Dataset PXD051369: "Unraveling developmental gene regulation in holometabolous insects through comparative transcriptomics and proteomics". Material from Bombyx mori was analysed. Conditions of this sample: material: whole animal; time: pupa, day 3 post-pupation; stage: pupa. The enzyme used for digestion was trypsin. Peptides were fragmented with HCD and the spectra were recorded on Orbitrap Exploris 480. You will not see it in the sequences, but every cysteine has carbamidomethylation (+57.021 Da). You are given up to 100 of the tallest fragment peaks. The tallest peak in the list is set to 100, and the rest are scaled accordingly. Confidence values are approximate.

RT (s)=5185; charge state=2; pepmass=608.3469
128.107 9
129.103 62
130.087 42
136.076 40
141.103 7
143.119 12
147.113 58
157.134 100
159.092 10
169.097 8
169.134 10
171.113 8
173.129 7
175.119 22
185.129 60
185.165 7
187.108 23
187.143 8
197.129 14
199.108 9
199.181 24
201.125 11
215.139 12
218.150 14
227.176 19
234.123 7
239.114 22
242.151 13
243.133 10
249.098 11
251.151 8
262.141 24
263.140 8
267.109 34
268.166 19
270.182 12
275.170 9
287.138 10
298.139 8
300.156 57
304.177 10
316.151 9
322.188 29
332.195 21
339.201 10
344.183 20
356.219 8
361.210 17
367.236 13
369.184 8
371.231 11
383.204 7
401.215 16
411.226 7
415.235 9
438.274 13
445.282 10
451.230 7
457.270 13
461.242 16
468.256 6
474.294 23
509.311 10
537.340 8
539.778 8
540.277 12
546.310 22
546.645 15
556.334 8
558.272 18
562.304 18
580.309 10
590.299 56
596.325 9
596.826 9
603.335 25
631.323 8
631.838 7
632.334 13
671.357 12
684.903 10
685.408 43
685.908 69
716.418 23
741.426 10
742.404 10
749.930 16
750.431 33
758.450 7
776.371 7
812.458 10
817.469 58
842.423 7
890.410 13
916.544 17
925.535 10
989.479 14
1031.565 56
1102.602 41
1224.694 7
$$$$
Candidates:
1. IADVTLELVDK [confident, 99%]
Elemental formula: C54H94N12O19 | Intensity explained: 39% | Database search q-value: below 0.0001 | Protein: Peroxisomal multifunctional enzyme type 2 (101745499, A0A8R2AN00) | Species: Bombyx mori | Observed mass: 1214.679 Da
Explained peaks:
mz,ion
129.103,y1-18
130.087,y1-17
147.113,y1
157.134,a2
185.129,b2
262.141,y2
298.139,int. DVT-18
300.156,b3
316.151,int. DVT
344.183,y3-17
356.219,int. LEL
361.210,y3
457.270,y4-17
474.294,y4
603.335,y5
716.418,y6
742.404,b7
817.469,y7
916.544,y8
1031.565,y9
1102.602,y10
Likely also present: ALHEPERPFLAILGGAK [z=3] - y2 218.150, y3 275.170, b3 322.188, y4 332.195, y5 445.282, b4 451.230